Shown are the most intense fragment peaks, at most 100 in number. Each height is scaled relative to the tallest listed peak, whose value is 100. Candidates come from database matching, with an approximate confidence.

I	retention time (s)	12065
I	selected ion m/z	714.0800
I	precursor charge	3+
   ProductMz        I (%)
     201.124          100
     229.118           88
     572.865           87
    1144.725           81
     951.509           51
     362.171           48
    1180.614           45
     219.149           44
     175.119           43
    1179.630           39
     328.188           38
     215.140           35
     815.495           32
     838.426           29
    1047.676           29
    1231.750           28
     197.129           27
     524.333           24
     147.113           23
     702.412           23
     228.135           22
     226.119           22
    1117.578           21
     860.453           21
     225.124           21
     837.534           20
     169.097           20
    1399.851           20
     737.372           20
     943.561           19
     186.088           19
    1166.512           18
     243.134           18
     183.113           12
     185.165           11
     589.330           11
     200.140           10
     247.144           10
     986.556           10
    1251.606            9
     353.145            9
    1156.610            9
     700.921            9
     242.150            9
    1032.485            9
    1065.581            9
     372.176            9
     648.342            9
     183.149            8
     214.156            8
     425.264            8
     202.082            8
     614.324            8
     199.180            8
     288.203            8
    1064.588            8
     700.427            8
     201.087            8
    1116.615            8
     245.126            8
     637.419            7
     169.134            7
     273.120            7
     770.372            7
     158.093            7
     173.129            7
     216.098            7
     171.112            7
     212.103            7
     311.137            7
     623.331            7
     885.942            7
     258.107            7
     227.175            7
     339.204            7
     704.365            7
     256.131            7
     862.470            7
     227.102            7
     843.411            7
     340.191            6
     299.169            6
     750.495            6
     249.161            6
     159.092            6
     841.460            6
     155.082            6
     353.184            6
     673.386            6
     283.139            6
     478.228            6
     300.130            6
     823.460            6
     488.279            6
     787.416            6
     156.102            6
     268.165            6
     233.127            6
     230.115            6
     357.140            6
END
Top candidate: DIVINANPASPPLSLLVLHR at M+1 (35%); or DIVINAN(+0.98)PASPPLSLLVLHR (30%); or DIVIN(+0.98)ANPASPPLSLLVLHR (25%)
From protein: Aminoacyl tRNA synthase complex-interacting multifunctional protein 2 (AIMP2, Q13155)
Peak annotations (top candidate): a2 at 201.124 | b2 at 229.118 | y10 2+ at 572.865 | y10 at 1144.725 | y1 at 175.119 | b3 at 328.188 | y9 at 1047.676 | y11 at 1231.750 | y4 at 524.333 | y7 at 837.534 | y13 at 1399.851 | y3 at 425.264 | y13 2+ at 700.427 | y5 at 637.419 | y1-NH3 at 158.093 | int. PAS at 256.131 | y6 at 750.495 | int. PASP at 353.184 | int. ANP at 283.139 | int. NAN at 300.130

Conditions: The origin of the sample is Homo sapiens. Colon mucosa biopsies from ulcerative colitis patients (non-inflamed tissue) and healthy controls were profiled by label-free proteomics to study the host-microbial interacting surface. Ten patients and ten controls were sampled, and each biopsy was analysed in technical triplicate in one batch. The digestion used trypsin. How were the ions fragmented? By HCD.